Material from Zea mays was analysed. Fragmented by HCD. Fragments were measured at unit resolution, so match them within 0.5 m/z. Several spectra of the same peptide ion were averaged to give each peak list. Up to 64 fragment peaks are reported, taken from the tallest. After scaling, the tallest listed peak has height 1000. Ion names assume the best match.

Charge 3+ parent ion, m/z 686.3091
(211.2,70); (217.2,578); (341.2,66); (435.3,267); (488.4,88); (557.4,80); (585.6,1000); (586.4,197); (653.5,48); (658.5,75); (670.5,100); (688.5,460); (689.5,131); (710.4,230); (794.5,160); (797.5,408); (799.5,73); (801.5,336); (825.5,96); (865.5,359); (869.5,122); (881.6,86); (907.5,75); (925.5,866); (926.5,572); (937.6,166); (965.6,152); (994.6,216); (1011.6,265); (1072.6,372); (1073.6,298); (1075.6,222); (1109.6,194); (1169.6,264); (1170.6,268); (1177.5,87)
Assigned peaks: 435.3 y3 | 937.6 y9 | 994.6 y10 | 1109.6 y11 | 688.5 b6 | 1177.5 b11 | 341.2 b3-H2O | 801.5 b7-H2O | 488.4 b4 or y4-H2O
Best hit: KETEEAMEDGGSSEAAFLR (confidence 90%)
Chemical formula: C84H133N23O35S; Theoretical neutral mass: 2055.9055 Da; Cleavages seen: 6 of 18; Residues whose order the peaks leave open: K1-A6, M7-E8, S12-A16, F17-R19